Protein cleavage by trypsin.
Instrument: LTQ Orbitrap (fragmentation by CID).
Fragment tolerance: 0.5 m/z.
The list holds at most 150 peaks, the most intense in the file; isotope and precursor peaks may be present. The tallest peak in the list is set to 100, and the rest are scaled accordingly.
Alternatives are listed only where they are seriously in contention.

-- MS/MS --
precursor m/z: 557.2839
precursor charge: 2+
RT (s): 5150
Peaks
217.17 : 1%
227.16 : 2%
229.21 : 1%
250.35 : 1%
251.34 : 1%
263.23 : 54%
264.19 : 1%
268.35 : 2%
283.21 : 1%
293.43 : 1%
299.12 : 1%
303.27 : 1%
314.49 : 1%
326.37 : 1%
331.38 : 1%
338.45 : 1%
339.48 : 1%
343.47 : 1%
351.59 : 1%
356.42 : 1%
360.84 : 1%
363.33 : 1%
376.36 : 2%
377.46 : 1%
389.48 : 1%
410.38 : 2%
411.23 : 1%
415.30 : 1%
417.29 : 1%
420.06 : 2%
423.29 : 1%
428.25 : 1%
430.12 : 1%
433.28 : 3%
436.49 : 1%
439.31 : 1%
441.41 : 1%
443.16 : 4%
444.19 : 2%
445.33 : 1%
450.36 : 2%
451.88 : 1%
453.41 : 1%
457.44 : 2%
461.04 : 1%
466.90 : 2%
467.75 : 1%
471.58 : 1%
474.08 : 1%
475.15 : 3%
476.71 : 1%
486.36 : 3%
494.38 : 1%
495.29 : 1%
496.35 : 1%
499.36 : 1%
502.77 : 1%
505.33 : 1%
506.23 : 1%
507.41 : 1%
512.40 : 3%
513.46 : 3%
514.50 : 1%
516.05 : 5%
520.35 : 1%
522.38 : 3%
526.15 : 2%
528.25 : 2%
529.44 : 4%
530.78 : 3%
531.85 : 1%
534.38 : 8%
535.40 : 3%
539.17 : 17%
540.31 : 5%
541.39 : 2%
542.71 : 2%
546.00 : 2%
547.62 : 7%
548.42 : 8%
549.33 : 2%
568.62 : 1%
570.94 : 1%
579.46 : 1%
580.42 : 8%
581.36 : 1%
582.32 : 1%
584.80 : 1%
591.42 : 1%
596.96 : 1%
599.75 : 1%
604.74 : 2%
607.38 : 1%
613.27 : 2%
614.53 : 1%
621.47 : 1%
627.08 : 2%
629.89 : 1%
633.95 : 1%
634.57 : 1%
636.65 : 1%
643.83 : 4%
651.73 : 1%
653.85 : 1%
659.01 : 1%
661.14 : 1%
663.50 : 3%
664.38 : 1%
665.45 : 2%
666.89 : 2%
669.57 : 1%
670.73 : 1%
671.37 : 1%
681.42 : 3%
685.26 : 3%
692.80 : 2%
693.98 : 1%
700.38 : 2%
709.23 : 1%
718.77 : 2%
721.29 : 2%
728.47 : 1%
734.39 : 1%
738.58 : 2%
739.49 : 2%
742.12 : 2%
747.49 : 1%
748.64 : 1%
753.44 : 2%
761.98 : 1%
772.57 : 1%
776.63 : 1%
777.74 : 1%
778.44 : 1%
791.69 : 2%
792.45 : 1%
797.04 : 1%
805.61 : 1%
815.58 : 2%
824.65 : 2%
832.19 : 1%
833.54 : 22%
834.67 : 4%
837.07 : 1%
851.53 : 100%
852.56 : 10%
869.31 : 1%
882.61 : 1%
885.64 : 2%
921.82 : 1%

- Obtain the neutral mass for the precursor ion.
  1112.553 Da, found by subtracting 1.00728 from the m/z and multiplying the difference by 2.

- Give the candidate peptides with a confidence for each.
  EVFGTFGIPF
Reliability: 99%

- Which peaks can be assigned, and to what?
  y2 263.23; y5 580.42; b5 534.38; b8 851.53; b8-H2O 833.54; precursor-H2O(2+) 548.42; b5 M+1 535.40; y5 M+1 581.36; b8-H2O M+1 834.67; b8 M+1 852.56

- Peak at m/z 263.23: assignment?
  That's y2 at m/z 263.23, in other words the last 2 residues (PF), charge 1+.

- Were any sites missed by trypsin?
  None.

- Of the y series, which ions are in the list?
  y2 and y5.